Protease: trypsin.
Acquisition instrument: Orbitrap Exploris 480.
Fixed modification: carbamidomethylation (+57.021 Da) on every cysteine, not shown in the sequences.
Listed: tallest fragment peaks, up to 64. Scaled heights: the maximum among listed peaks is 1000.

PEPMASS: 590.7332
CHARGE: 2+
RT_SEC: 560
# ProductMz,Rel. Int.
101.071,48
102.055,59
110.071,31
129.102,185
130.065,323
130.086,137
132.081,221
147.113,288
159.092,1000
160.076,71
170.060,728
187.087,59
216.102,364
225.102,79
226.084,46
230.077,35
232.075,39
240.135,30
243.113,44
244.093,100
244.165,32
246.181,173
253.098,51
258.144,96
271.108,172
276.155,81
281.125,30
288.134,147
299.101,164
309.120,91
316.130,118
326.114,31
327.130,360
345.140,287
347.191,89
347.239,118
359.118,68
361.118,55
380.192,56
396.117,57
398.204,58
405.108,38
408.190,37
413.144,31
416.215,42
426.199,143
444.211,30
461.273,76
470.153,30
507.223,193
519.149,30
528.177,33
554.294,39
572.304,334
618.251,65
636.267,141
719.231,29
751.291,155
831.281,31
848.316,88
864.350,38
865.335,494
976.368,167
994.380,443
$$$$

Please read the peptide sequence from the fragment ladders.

The uncharged mass of the precursor at m/z 590.7332 (2+) is 1179.452 Da.

y ladder, read from the C-terminal end, beginning with water plus a proton (19.018):
y1 147.113: +128.095 = K
y2 276.155: +129.042 = a gap consistent with E
y3 347.191: +71.036 = A
y4 507.223: +160.032 = C(+57.02)
y5 636.267: +129.044 = E
y6 751.291: +115.024 = D
y7 865.335: +114.044 = N
y8 994.380: +129.045 = E
Gap between the last y ion and the whole peptide (MH+): 186.08 = W

Partial sequence: WENDECA<gap 129.042>K.

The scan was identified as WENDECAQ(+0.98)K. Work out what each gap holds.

- Q(+0.98): calculated 129.043, observed 129.042
Total: 1179.450 Da calculated, 1179.452 Da from the precursor.

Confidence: 99%
Annotation: 102.055 = imm E, 129.102 = y1-H2O+, 130.086 = y1-NH3+, 147.113 = y1+, 159.092 = imm W, 226.084 = int EN-H2O, 230.077 = int ND, 232.075 = int CA, 244.093 = int EN, 258.144 = y2-H2O+, 276.155 = y2+, 288.134 = a2+, 316.130 = b2+, 347.191 = y3+, 359.118 = int END, 361.118 = int ECA, 405.108 = int DEC, 413.144 = b3-NH3+, 507.223 = y4+, 519.149 = int NDEC, 528.177 = b4-NH3+, 618.251 = y5-H2O+, 636.267 = y5+, 751.291 = y6+, 848.316 = y7-NH3+, 865.335 = y7+, 976.368 = y8-H2O+, 994.380 = y8+